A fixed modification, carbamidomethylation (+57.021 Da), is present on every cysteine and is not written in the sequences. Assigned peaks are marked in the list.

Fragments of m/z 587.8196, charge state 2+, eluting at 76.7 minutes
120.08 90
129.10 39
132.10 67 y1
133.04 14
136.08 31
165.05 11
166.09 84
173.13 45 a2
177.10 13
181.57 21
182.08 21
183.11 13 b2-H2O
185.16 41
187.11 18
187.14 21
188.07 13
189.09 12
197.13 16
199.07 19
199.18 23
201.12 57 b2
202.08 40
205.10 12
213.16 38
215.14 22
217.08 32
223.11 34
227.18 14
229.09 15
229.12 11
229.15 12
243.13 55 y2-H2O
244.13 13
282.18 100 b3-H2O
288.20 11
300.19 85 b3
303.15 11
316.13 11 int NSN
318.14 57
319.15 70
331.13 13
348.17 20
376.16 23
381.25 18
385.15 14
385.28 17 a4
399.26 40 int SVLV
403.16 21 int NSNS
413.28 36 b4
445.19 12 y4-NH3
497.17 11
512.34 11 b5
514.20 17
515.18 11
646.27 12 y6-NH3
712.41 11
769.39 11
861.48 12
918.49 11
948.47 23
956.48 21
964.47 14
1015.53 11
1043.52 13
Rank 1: ISVLVNSNSEL (confidence 99%)
Modifications: none; Elemental formula: C50H87N13O19; Monoisotopic mass: 1173.6241 Da; Matched intensity: 34%; Bonds covered: 5 of 10; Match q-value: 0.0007; Order not fixed by the main ion series: I1-S2, N6-E10

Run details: The sample was sourced from Homo sapiens. The proteins had been digested by chymotrypsin. Instrument: Orbitrap Eclipse; fragmentation: HCD.